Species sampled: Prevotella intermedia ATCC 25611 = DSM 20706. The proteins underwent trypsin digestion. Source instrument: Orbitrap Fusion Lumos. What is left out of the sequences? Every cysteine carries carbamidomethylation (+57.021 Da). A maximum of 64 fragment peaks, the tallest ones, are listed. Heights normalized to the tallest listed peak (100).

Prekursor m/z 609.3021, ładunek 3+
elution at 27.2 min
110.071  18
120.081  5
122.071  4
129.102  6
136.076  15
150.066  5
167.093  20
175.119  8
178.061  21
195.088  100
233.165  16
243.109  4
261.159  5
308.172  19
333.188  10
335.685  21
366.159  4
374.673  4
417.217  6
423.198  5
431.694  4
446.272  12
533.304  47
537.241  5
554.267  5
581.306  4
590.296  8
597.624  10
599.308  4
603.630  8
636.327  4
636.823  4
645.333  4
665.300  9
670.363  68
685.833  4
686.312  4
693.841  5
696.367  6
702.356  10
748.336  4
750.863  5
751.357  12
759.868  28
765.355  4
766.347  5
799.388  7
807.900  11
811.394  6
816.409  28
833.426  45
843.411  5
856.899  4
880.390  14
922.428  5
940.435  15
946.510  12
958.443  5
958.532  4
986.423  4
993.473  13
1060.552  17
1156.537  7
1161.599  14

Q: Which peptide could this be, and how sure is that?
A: GHINNQTDLYHSLSAR (prob. 0.99)

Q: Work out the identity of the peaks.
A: 175.12 [y1] | 333.19 [y3] | 446.27 [y4] | 533.30 [y5] | 670.36 [y6] | 335.69 [y6++] | 833.43 [y7] | 417.22 [y7++] | 946.51 [y8] | 759.87 [y13++] | 816.41 [y14++] | 590.30 [y15+++] | 195.09 [b2] | 308.17 [b3] | 880.39 [b8] | 993.47 [b9] | 1156.54 [b10] | 636.82 [y11-H2O++] | 693.84 [y12-H2O++] | 750.86 [y13-H2O++] | 751.36 [y13-NH3++] | 807.90 [y14-NH3++] | 748.34 [b7-NH3] | 374.67 [b7-NH3++] | 431.69 [b8-H2O++] | 167.09 [a2] | 603.63 [prec-NH3+++] | 243.11 [int NQ] | 110.07 [Imm-H] | 136.08 [Imm-Y]